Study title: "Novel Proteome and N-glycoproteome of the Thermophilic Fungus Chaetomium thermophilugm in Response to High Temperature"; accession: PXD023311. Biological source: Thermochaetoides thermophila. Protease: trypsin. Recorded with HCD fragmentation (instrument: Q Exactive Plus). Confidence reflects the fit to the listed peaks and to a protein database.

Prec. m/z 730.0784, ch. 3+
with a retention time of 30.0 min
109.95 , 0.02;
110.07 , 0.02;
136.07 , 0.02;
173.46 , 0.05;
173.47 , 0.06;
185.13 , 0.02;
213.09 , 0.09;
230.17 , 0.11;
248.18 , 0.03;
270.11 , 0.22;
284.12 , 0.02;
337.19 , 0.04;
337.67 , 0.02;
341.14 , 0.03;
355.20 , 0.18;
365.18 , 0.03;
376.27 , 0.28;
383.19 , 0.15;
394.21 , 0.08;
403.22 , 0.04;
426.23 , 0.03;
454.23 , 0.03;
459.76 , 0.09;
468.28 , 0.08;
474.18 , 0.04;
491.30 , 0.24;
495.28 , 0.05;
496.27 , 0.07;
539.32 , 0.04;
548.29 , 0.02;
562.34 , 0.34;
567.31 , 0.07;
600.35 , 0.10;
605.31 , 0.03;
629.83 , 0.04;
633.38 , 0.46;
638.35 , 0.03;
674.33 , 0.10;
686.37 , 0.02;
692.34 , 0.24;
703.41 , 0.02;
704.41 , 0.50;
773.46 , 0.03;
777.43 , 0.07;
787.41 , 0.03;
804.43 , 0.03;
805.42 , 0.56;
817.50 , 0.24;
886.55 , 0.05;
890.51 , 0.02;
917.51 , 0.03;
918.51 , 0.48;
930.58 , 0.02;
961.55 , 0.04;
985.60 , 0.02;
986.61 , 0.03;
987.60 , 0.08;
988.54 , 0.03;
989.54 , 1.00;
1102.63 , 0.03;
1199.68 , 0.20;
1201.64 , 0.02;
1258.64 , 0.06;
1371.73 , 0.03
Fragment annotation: 376.27 -> y1 +K(tmt) | 491.30 -> y2 +D | 562.34 -> y3 +A | 633.38 -> y4 +A | 704.41 -> y5 +A | 817.50 -> y6 +L | 930.58 -> y7 +L | 987.60 -> y8 +G | 1102.63 -> y9 +N(deam) | 1199.68 -> y10 +P | 600.35 -> y10++ | 548.29 -> b4 | 605.31 -> b5 +G | 692.34 -> b6 +S | 805.42 -> b7 +L | 918.51 -> b8 +L | 989.54 -> b9 +A | 1258.64 -> b12 +PN(deam)G | 1371.73 -> b13 +L | 674.33 -> b6-H2O | 787.41 -> b7-H2O | 777.43 -> a7 | 890.51 -> a8 | 961.55 -> a9 | 185.13 -> internal LA | 213.09 -> internal PN(deam) | 270.11 -> internal PN(deam)G | 284.12 -> internal APN(deam) | 341.14 -> internal APN(deam)G | 383.19 -> internal PN(deam)GL | 496.27 -> internal PN(deam)GLL | 567.31 -> internal PN(deam)GLLA | 230.17 -> cleaved tag
Shortlist:
1) (tmt)-SSGSGSLLAPN(deam)GLLAAADK(tmt) | near certain
Molecular formula: C89[13C]8H164N22[15N]2O32 | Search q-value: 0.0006 | Protein match: glutamine--fructose-6-phosphate transaminase (isomerizing) (CTHT_0003740, G0RZP9) | Location: 286-304 | Taxon: Chaetomium thermophilum | Measured neutral mass: 2187.213 Da